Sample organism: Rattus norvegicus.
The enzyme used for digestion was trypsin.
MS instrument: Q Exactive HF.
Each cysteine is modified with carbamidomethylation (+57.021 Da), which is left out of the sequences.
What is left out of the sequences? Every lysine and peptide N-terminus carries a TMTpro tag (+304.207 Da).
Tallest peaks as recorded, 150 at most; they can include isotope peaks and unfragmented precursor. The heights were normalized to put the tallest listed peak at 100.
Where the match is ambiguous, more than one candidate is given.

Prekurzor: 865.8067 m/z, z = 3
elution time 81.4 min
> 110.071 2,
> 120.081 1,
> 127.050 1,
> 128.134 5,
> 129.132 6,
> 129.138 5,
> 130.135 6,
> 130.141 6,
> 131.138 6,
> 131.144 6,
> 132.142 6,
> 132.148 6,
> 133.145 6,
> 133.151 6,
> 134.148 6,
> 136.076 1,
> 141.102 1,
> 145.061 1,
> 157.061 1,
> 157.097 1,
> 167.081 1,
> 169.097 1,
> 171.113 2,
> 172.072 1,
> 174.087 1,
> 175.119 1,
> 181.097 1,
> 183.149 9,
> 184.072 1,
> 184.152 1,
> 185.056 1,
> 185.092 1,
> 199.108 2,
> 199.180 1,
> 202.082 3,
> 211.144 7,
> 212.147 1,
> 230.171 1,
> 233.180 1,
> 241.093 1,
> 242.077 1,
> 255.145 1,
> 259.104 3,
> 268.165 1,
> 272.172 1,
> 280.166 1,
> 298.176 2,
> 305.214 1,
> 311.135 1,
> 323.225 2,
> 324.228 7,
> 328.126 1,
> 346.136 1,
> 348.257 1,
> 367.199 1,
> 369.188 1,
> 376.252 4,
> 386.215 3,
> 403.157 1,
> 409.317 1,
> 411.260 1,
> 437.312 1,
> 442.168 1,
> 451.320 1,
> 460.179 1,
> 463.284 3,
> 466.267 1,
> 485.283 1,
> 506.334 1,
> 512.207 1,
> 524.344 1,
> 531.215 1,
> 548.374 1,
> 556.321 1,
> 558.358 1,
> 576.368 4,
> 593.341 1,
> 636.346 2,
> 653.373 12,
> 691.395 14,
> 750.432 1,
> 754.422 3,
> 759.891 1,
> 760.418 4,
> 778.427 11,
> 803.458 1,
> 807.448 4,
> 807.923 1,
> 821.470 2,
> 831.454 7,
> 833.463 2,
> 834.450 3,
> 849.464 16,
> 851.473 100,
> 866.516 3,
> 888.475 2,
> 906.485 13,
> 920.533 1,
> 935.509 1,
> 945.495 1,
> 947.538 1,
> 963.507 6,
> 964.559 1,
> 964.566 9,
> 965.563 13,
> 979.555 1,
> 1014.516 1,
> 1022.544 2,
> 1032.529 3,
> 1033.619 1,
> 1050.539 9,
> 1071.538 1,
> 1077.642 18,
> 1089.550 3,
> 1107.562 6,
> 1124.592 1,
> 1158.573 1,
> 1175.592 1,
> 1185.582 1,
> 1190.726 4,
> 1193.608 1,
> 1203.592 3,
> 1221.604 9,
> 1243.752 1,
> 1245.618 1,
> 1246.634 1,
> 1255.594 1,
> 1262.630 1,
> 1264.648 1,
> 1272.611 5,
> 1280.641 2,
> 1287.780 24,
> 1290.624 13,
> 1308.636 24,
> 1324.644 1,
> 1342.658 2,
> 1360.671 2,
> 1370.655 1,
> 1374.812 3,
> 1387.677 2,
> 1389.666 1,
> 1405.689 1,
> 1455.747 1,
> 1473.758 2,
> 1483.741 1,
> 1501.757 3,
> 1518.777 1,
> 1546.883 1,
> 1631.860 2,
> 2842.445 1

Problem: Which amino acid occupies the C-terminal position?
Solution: R (arginine).

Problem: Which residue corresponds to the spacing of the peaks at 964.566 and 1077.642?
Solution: Measured gap 113.076 versus residue mass 113.084: a match to leucine or isoleucine (L/I).

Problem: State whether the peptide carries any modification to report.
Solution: No, nothing to report.

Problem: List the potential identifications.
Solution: ASLDSAGGSGNSPILLPTPAVGGPR
Probability: 0.99
Alternative assignments: none found

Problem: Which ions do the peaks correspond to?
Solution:
* 127.050 = internal GS-H2O
* 128.134 = reporter
* 129.132 = reporter
* 129.138 = reporter
* 130.135 = reporter
* 130.141 = reporter
* 131.138 = reporter
* 131.144 = reporter
* 132.142 = reporter
* 132.148 = reporter
* 133.145 = reporter
* 133.151 = reporter
* 134.148 = reporter
* 141.102 = internal PA-CO
* 145.061 = internal GS
* 157.097 = internal VG
* 167.081 = internal SP-H2O
* 169.097 = internal PA
* 171.113 = internal AV
* 172.072 = internal GN
* 174.087 = internal NS-CO
* 175.119 = y1
* 181.097 = internal PT-H2O
* 183.149 = internal PI-CO
* 184.072 = internal NS-H2O
* 184.152 = internal PI-CO isotope
* 185.092 = internal SP
* 199.108 = internal PT
* 202.082 = internal NS
* 211.144 = internal PI
* 212.147 = internal PI isotope
* 241.093 = internal SGN-H2O
* 255.145 = y2-NH3
* 259.104 = internal SGN
* 268.165 = internal PAV
* 272.172 = y2
* 280.166 = internal SPI-H2O
* 298.176 = internal SPI
* 305.214 = intact tag
* 324.228 = internal PIL
* 346.136 = internal SGNS
* 348.257 = a1
* 367.199 = internal PTPA
* 369.188 = y4-NH3
* 376.252 = b1
* 386.215 = y4
* 411.260 = internal SPIL
* 437.312 = internal PILL
* 463.284 = b2
* 466.267 = internal PTPAV
* 485.283 = y5
* 548.374 = a3
* 556.321 = y6
* 558.358 = b3-H2O
* 576.368 = b3
* 636.346 = y7-NH3
* 653.373 = y7
* 691.395 = b4
* 750.432 = a5
* 754.422 = y8
* 760.418 = b5-H2O
* 778.427 = b5
* 821.470 = a6
* 831.454 = b6-H2O
* 833.463 = y9-H2O
* 834.450 = y9-NH3
* 849.464 = b6
* 851.473 = y9
* 888.475 = b7-H2O
* 906.485 = b7
* 935.509 = a8
* 945.495 = b8-H2O
* 947.538 = y10-NH3
* 963.507 = b8
* 964.566 = y10
* 1022.544 = a9
* 1032.529 = b9-H2O
* 1050.539 = b9
* 1077.642 = y11
* 1089.550 = b10-H2O
* 1107.562 = b10
* 1190.726 = y12
* 1193.608 = a11
* 1203.592 = b11-H2O
* 1221.604 = b11
* 1280.641 = a12
* 1287.780 = y13
* 1290.624 = b12-H2O
* 1308.636 = b12
* 1374.812 = y14
* 1387.677 = b13-H2O
* 1405.689 = b13
* 1501.757 = b14-NH3
* 1518.777 = b14
* 1631.860 = b15

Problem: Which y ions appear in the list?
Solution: y1, y2, y4, y5, y6, y7, y8, y9, y10, y11, y12, y13 and y14.

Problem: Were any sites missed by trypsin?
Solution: Missed cleavages: none.

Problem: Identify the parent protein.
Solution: Rhotekin (Rtkn, Q6V7V2), residues 218 to 242.

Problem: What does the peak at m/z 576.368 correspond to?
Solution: At m/z 576.368 the ion is b3, which denotes the first 3 residues (ASL), charge 1+.